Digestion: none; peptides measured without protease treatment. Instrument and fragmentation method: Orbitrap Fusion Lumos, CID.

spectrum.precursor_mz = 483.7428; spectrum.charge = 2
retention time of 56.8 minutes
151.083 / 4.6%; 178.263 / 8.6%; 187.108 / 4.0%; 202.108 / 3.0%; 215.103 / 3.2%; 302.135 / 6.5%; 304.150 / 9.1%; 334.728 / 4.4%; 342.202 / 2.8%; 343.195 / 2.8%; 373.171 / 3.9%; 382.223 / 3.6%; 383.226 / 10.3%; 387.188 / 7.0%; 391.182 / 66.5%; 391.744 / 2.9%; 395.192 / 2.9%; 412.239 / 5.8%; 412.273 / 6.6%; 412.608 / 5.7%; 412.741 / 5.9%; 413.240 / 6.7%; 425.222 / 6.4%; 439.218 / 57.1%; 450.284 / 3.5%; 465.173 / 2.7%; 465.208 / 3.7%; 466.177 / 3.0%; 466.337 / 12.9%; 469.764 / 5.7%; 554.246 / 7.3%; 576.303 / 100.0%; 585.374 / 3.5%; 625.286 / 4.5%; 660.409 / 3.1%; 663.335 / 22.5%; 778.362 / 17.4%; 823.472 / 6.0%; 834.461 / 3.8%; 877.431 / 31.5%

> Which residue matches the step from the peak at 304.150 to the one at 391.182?
The observed gap, 87.032, agrees with the residue mass of serine (S), 87.032.

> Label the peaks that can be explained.
y3 (304.150) | y4 (391.182) | y5 (554.246) | y6 (625.286) | b3 (342.202) | b4 (413.240) | b5 (576.303) | b6 (663.335) | b7 (778.362) | b8 (877.431) | y4-H2O (373.171) | internal-DV-CO (187.108) | internal-DV (215.103) | internal-SDV (302.135)

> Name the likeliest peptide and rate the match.
- VEIAYSDVA (99%)

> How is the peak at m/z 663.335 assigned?
The annotation at m/z 663.335 is b6, which stands for the first 6 residues (VEIAYS), charge 1+.

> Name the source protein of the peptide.
Chloride intracellular channel protein 4 (CLIC4, Q9Y696), residues 240 to 248.

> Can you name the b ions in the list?
b3, b4, b5, b6, b7 and b8.